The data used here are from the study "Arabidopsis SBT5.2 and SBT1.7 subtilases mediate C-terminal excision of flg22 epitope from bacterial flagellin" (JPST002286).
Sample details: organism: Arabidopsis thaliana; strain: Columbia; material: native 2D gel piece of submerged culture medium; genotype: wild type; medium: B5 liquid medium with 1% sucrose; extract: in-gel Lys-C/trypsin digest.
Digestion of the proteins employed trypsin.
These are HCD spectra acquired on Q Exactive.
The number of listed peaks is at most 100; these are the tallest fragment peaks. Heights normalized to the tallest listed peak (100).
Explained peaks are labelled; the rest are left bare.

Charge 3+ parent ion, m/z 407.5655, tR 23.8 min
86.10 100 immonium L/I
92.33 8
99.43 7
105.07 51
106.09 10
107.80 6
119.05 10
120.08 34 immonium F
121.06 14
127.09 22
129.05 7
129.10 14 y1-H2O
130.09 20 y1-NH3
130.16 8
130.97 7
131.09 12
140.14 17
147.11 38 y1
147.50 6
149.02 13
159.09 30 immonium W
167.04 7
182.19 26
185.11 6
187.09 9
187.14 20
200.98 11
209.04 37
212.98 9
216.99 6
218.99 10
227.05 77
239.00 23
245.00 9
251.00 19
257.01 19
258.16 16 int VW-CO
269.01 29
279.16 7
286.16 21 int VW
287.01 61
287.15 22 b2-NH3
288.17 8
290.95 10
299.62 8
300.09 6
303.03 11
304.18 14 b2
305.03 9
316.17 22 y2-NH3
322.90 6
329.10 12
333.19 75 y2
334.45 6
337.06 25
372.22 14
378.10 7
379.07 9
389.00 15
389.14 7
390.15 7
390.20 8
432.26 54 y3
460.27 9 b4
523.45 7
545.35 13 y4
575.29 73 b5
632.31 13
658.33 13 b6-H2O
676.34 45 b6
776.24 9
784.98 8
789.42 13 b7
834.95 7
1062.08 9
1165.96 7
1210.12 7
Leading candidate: FRVGDTLVWK - secure, 99%
Modified residues: none
Formula: C58H89N15O14
Calculated mass: 1219.6713 Da
Precursor error: +2.7 ppm
Bond coverage: 7 of 9
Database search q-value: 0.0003
Observed mass: 1219.675 Da